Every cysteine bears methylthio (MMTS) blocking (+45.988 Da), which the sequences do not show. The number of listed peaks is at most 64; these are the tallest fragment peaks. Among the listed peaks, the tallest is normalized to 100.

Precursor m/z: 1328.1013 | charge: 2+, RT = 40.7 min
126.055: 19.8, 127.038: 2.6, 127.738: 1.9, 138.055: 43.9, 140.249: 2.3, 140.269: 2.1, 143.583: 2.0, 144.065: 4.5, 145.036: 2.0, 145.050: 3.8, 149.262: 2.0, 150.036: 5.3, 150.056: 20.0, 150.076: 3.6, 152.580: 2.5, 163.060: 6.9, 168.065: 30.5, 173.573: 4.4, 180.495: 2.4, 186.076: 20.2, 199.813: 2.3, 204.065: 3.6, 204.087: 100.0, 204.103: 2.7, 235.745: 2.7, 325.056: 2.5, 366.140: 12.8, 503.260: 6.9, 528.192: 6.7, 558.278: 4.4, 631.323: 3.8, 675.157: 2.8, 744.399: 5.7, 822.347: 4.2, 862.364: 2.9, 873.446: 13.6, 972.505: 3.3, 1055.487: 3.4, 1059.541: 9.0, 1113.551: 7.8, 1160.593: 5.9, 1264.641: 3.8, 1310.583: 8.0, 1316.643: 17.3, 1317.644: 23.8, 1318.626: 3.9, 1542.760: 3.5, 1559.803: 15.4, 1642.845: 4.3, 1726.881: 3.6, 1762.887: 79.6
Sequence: ALN[+1095.3966]TTSVELQEAQR
Posterior probability: 0.90
Alternatives: none in contention
Chemical formula: C106H179N23O55 | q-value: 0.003 | Protein: Prominin-2 (Prom2, Q3UUY6) | Residues: 268-281 | Neutral mass: 2654.188 Da
What each peak is: 138.055 ox HexNAc fragment; 144.065 ox HexNAc fragment; 168.065 ox HexNAc-2H2O; 186.076 ox HexNAc-H2O; 204.087 ox HexNAc; 366.140 ox HexHexNAc; 503.260 y4; 528.192 ox Hex2HexNAc; 631.323 y5; 744.399 y6; 873.446 y7; 972.505 y8; 1059.541 y9; 1160.593 y10; 1559.803 Y0; 1762.887 Y1

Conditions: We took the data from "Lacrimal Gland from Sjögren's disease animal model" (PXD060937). Material from Mus musculus was analysed. Recorded for this sample: material: lacrimal gland; strain: NOR/LtJ (NOD-derived); health: Sjögren's disease model (dry eye); time: 38 weeks of age; extract: urea lysate, S-Trap tryptic digest. The peptides result from digestion with trypsin. Fragmentation was carried out by HCD, with Orbitrap Fusion ETD as the instrument.